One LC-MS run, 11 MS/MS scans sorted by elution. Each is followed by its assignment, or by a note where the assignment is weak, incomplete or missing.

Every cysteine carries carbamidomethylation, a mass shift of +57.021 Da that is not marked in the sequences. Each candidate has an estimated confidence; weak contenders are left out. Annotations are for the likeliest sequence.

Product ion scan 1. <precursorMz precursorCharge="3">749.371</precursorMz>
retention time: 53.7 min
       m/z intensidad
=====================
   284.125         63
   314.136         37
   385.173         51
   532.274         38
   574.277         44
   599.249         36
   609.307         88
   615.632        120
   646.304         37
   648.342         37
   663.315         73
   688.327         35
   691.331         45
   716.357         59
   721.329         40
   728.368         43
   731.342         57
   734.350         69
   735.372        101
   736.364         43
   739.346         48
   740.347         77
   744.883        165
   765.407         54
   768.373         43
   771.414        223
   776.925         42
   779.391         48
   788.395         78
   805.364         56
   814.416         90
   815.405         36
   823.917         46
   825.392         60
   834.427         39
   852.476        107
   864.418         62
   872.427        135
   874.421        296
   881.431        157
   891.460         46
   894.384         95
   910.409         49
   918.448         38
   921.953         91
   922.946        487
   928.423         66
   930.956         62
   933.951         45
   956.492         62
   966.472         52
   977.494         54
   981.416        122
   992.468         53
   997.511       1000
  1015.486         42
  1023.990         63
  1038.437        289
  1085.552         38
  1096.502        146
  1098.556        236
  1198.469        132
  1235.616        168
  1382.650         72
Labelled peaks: 771.414 = y9 | 997.511 = y11 +PE | 1098.556 = y12 +T | 1235.616 = y13 +H | 744.883 = y16++ +PGV | 788.395 = y17++ +S | 823.917 = y18++ +A | 881.431 = y19++ +D | 930.956 = y20++ +V | 966.472 = y21++ +A | 1023.990 = y22++ +D | 314.136 = b3 +TPD | 385.173 = b4 +A | 574.277 = b12++ | 609.307 = y13-H2O++ | 736.364 = y16-NH3++ | 779.391 = y17-H2O++ | 815.405 = y18-NH3++ | 872.427 = y19-H2O++ | 921.953 = y20-H2O++ | 1015.486 = y22-NH3++ | 992.468 = b11-H2O | 284.125 = int PDA
Hits:
1) TPDAVDASPGVHTPEPAGGASGVR picked at isotope +1, probability 90%

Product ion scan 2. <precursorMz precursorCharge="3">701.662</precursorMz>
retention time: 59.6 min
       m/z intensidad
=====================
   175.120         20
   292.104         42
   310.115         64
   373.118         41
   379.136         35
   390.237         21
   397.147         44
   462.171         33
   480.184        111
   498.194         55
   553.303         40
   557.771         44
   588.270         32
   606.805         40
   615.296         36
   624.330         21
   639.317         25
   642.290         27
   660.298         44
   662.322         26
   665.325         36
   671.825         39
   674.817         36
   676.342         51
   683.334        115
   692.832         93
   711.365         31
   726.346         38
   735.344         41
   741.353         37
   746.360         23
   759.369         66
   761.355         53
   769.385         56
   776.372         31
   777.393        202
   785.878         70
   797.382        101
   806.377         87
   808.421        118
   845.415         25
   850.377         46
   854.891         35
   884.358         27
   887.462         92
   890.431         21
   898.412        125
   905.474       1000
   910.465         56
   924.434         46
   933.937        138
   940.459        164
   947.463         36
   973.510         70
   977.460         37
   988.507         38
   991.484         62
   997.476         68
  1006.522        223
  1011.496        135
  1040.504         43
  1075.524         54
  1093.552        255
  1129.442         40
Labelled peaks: 175.120 = y1 +R | 665.325 = y7 | 639.317 = y12++ | 726.346 = y14++ +SS | 797.382 = y16++ +AA | 854.891 = y17++ +D | 898.412 = y18++ +S | 933.937 = y19++ +A
Hits:
1) SFASDAASSPRPFDSSSAASR picked at isotope +2, probability 90%

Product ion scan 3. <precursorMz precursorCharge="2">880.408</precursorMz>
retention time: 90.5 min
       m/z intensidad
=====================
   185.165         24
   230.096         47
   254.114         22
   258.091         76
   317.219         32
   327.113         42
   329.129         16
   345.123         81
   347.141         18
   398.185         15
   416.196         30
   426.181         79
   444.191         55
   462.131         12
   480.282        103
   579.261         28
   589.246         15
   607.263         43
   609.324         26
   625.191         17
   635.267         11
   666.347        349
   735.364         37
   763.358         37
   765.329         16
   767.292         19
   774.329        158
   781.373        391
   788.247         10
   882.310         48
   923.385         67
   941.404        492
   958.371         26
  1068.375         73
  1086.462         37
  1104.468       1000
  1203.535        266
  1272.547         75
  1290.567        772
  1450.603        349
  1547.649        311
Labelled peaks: 317.219 = y3 +GLK | 480.282 = y4 +Y | 609.324 = y5 +E | 666.347 = y6 +G | 781.373 = y7 +N[+0.9840] | 941.404 = y8 +C | 1104.468 = y9 +Y | 1203.535 = y10 +V | 1290.567 = y11 +S | 1450.603 = y12 +C | 1547.649 = y13 +P | 774.329 = y13++ | 763.358 = y7-H2O | 923.385 = y8-H2O | 1086.462 = y9-H2O | 1272.547 = y11-H2O | 765.329 = y13-H2O++ | 185.165 = a2 | 230.096 = int PC-CO | 258.091 = int PC | 327.113 = int PCS-H2O | 329.129 = int CSV-H2O | 345.123 = int PCS | 347.141 = int CSV | 444.191 = int PCSV | 462.131 = int CN[+0.9840]GE
Hits:
1) VIPCSVYCN[+0.9840]GEYGLK, probability 99%

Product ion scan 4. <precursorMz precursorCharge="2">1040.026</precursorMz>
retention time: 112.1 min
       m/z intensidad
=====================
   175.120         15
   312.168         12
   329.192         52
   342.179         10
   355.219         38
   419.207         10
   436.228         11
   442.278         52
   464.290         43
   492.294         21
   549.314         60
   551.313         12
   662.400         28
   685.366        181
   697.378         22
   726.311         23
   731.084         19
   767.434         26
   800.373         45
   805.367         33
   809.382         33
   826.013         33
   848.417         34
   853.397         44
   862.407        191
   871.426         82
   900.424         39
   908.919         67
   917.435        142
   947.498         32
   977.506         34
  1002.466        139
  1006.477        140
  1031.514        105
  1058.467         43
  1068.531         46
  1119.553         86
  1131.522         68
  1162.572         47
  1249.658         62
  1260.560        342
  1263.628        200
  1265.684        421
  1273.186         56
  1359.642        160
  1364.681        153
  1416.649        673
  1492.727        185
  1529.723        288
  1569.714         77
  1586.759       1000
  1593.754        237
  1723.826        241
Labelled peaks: 175.120 = y1 +R | 329.192 = y3 +PG | 442.278 = y4 +L | 685.366 = y6 +NE | 871.426 = y8 +AD | 1002.466 = y9 +M | 1131.522 = y10 +E | 1260.560 = y11 +E | 1359.642 = y12 +V | 1416.649 = y13 +G | 1529.723 = y14 +L | 1586.759 = y15 +G | 1723.826 = y16 +H | 862.407 = y16++ | 492.294 = b4 | 549.314 = b5 +G | 662.400 = b6 +L | 312.168 = y3-NH3 | 1569.714 = y15-NH3 | 853.397 = y16-H2O++ | 917.435 = y17-H2O++ | 436.228 = int LQHG
Hits:
1) ILQHGLGVEEMADNELPGR picked at isotope +1, probability 99%

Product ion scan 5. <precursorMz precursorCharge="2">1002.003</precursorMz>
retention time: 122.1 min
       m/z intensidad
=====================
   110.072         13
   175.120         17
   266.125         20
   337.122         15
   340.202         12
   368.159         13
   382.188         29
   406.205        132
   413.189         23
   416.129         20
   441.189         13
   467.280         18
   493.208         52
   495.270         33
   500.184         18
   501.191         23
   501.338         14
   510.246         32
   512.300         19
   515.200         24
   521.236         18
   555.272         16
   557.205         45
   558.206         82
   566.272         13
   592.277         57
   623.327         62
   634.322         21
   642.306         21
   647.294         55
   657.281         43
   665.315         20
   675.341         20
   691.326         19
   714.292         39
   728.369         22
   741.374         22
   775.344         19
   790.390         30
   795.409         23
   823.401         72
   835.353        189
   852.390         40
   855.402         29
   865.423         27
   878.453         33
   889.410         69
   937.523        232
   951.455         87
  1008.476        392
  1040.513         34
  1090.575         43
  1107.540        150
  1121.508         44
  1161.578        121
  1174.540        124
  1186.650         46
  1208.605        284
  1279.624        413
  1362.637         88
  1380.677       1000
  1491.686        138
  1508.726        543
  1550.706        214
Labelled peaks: 175.120 = y1 +R | 406.205 = y4 +SGS | 521.236 = y5 +D | 634.322 = y6 +I | 852.390 = y7 +W[+31.9898] | 951.455 = y8 +V | 1008.476 = y9 +G | 1107.540 = y10 +V | 1208.605 = y11 +T | 1279.624 = y12 +A | 1380.677 = y13 +T | 1508.726 = y14 +Q | 823.401 = y15++ +H | 495.270 = b4 | 623.327 = b5 +Q | 795.409 = b7 +TA | 835.353 = y7-NH3 | 1491.686 = y14-NH3 | 340.202 = b3-H2O | 878.453 = b8-H2O | 790.390 = b14-H2O++ | 467.280 = a4 | 266.125 = int HQ | 382.188 = int PFH | 510.246 = int PFHQ | 110.072 = imm. H
Hits:
1) LPFHQTATVGVW[+31.9898]IDSGSR, probability 90%

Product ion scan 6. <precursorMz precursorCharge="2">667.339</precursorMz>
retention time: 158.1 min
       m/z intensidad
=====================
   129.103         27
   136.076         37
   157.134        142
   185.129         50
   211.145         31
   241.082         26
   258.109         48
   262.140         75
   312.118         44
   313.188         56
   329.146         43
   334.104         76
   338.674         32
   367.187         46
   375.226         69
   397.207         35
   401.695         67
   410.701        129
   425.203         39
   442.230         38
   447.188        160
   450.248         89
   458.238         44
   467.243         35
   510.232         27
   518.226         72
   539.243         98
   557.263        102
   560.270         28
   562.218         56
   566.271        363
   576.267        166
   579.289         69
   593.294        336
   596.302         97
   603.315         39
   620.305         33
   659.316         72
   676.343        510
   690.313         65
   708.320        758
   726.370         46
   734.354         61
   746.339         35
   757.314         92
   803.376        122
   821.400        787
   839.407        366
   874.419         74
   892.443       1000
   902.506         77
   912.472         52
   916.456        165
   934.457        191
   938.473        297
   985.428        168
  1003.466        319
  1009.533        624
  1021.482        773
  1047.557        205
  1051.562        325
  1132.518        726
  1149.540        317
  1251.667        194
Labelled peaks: 262.140 = y2 +DK | 375.226 = y3 +L | 593.294 = y4 +W[+31.9898] | 708.320 = y5 +D | 821.400 = y6 +L | 892.443 = y7 +A | 1021.482 = y8 +E | 1149.540 = y9 +Q | 185.129 = b2 +AI | 313.188 = b3 +Q | 442.230 = b4 +E | 129.103 = y1-H2O | 576.267 = y4-NH3 | 690.313 = y5-H2O | 1003.466 = y8-H2O | 1132.518 = y9-NH3 | 566.271 = y9-H2O++ | 425.203 = b4-NH3 | 157.134 = a2 | 258.109 = int QE | 329.146 = int QEA | 334.104 = int DW[+31.9898] | 447.188 = int LDW[+31.9898] | 518.226 = int ALDW[+31.9898] | 560.270 = int LDW[+31.9898]L | 562.218 = int DW[+31.9898]LD
Hits:
1) AIQEALDW[+31.9898]LDK, probability 90%

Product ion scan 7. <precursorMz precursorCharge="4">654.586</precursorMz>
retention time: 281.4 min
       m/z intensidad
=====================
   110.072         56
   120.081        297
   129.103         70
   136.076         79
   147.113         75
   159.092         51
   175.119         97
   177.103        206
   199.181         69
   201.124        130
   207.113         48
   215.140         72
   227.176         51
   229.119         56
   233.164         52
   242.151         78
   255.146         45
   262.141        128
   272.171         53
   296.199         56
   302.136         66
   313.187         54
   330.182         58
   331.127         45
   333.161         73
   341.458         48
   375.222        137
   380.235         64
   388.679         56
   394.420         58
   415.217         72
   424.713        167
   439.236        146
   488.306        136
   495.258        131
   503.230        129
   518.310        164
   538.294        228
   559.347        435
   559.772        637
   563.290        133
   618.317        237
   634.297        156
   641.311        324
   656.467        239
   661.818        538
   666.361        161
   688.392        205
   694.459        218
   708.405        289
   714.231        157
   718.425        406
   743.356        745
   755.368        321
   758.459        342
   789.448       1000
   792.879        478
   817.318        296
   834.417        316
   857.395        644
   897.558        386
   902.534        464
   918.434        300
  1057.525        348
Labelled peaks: 147.113 = y1 +K | 262.141 = y2 +D | 375.222 = y3 +I | 488.306 = y4 +I | 559.347 = y5 +A | 688.392 = y6 +E | 789.448 = y7 +T | 902.534 = y8 +L | 661.818 = b13++ | 743.356 = b14++ +Y | 792.879 = b15++ +V | 857.395 = b16++ +E | 129.103 = y1-H2O | 177.103 = a2 | 199.181 = int II-CO | 201.124 = int VE-CO | 215.140 = int LT | 227.176 = int II | 229.119 = int VE | 302.136 = int TEA | 415.217 = int LTEA | 110.072 = imm. H | 120.081 = imm. F | 136.076 = imm. Y
Hits:
1) GFLGGPHGVFSHEYVELTEAIIDK, probability 90%

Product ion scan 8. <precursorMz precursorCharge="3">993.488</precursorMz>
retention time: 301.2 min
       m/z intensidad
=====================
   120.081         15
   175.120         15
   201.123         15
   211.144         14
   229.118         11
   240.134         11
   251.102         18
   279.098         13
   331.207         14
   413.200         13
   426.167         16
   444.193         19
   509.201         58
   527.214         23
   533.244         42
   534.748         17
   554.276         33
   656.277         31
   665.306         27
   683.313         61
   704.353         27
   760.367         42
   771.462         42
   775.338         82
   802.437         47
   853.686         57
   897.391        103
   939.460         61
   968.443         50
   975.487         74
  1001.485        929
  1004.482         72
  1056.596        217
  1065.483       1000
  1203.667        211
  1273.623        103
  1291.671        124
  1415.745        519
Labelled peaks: 175.120 = y1 +R | 331.207 = y3 +GV | 897.391 = y8 | 968.443 = y9 +A | 1065.483 = y10 +P | 533.244 = y10++ | 279.098 = b2 +DY | 426.167 = b3 +F | 527.214 = b4 +T | 775.338 = b6 +FT | 1001.485 = y10-CH4SO | 509.201 = b4-H2O | 656.277 = b5-H2O | 251.102 = a2 | 444.193 = int PSVC | 120.081 = imm. F
Hits:
1) DYFTFTPLLPSVCVGTLPASACM[+15.9949]TGVR picked at isotope +2, probability 90%

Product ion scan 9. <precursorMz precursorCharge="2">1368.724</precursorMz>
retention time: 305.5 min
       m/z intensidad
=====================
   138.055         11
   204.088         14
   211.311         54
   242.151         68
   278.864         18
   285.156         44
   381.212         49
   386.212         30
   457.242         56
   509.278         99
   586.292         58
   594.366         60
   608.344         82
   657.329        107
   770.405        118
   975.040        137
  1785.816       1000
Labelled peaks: 457.242 = y3 +YFK | 586.292 = y4 +E | 657.329 = y5 +A | 770.405 = y6 +L | 1785.816 = y17 | 242.151 = b2 +LQ | 509.278 = b5-NH3 | 285.156 = int LNG
Hits:
1) LQLNGLVVIGGDDSNTNAAILAEYFK picked at isotope +1, probability 55%

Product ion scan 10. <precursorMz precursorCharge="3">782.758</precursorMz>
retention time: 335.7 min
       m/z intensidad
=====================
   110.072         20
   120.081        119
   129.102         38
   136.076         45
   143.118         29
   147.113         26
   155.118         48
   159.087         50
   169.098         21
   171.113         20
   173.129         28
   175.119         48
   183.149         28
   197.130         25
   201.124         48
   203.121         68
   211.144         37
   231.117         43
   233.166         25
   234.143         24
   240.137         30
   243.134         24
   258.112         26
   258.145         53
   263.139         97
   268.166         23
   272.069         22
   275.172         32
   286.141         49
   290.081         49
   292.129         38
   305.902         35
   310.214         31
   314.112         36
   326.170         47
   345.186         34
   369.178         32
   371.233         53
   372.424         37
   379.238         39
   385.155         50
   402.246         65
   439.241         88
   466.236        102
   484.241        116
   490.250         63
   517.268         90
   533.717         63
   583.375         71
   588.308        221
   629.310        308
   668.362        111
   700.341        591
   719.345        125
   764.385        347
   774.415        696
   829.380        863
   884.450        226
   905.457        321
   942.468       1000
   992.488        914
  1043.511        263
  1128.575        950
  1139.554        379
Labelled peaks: 175.119 = y1 +R | 402.246 = y3 +NI | 517.268 = y4 +D | 588.308 = y5 +A | 774.415 = y7 +SV | 905.457 = y8 +M | 992.488 = y9 +S | 1139.554 = y10 +F | 201.124 = b2 +SL | 371.233 = b4 +IG | 583.375 = b6 +LV | 286.141 = y5-NH3++ | 173.129 = a2 | 240.137 = int SVA-H2O | 258.145 = int SVA | 310.214 = int PVL | 326.170 = int EPV | 120.081 = imm. F
Hits:
1) SLIGLVGQEPVLFSMSVADNIR picked at isotope +1, probability 95%

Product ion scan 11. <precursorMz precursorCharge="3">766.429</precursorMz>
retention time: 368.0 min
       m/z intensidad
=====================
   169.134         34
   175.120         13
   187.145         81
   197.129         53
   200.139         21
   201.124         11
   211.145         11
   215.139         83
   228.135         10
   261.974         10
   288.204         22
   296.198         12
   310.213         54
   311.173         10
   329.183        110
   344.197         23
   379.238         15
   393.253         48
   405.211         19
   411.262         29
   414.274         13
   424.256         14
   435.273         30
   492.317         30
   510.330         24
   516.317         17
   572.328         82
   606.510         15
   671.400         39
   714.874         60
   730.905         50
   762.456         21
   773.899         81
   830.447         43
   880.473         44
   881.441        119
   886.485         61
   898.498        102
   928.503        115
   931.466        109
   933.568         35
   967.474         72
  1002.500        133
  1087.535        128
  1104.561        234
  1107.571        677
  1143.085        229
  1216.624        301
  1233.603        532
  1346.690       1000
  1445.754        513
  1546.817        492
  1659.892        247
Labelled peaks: 175.120 = y1 +R | 288.204 = y2 +L | 435.273 = y3 +F | 572.328 = y4 +H | 671.400 = y5 +V | 886.485 = y7 +SQ | 1104.561 = y8 +W[+31.9898] | 1233.603 = y9 +E | 1346.690 = y10 +I | 1445.754 = y11 +V | 1546.817 = y12 +T | 773.899 = y12++ | 1659.892 = y13 +L | 830.447 = y13++ | 928.503 = y15++ +PV | 215.139 = b2 +TL | 329.183 = b3 +N | 1087.535 = y8-NH3 | 714.874 = y11-NH3++ | 197.129 = b2-H2O | 311.173 = b3-H2O | 424.256 = b4-H2O | 187.145 = a2 | 200.139 = int LN-CO | 201.124 = int TV | 211.145 = int IP | 228.135 = int LN | 310.213 = int IPV | 411.262 = int PVLT | 510.330 = int PVLTV
Hits:
1) TLNIPVLTVIEW[+31.9898]SQVHFLR, probability 90%

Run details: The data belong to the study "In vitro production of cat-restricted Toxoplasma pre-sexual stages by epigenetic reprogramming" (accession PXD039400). Species in the dataset: Homo sapiens and Toxoplasma gondii RH. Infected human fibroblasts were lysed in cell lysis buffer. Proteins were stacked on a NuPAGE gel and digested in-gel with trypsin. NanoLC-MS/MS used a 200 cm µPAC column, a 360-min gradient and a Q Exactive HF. Sample conditions: strain: RH AP2XII-1 mAID / AP2XI-2 mAID; material: infected human foreskin fibroblast cells; genotype: AP2XII-1 and AP2XI-2 conditional double knockdown (auxin-inducible degron); treatment: indole-3-acetic acid (AP2 depletion); time: 48 h; medium: DMEM with 10% fetal bovine serum. The protease here was trypsin. Instrument of acquisition: Q Exactive HF.